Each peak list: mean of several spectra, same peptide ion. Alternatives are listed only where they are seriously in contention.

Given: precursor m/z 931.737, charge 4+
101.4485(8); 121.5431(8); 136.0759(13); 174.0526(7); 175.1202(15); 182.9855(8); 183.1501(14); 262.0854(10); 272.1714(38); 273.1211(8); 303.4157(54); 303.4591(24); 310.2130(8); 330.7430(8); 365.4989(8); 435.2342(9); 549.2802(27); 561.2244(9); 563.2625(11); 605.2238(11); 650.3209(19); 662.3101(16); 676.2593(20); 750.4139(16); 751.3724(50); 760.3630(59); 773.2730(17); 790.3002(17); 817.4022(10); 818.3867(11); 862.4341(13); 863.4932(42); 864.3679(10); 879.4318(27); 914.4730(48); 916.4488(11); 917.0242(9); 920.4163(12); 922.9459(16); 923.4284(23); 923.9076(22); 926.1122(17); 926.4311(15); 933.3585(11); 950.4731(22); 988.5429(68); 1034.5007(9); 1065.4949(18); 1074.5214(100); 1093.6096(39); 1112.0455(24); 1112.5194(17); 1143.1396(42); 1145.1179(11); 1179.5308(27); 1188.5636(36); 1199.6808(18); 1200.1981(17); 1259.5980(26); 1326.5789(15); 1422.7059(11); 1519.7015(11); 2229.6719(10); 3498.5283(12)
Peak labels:
  988.5429 b19²⁺
  751.3724 y7
  1143.1396 b22²⁺
  863.4932 b8
  1093.6096 b21²⁺
  272.1714 y2
  879.4318 y8
  549.2802 y5
  1179.5308 y11
  950.4731 y9
  650.3209 y6
  1065.4949 y10
  1199.6808 b23²⁺
  1200.1981 b23²⁺ isotope
  750.4139 b7
  1326.5789 y12
  175.1202 y1
  136.0759 Y immonium
  1422.7059 y27-NH3²⁺
  262.0854 int M[Oxidation]N
  817.4022 y15-H2O²⁺
  435.2342 y3
  310.2130 int PIV
Leading candidate: ELLSHGLLPGVVQVPHNGQPIVLM[Oxidation]NDAQTTGGYPR - 0.90
Mods: oxidation on M24
Explained intensity: 42%
Protein: 5-oxoprolinase subunit C (pxpC, P75745)
Location: 223-257
Taxon: Escherichia coli
Residues whose order the peaks leave open: E1-L7, P9-Q19, P20-I21

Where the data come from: Sample origin: Escherichia coli. Ion dissociation was performed by HCD.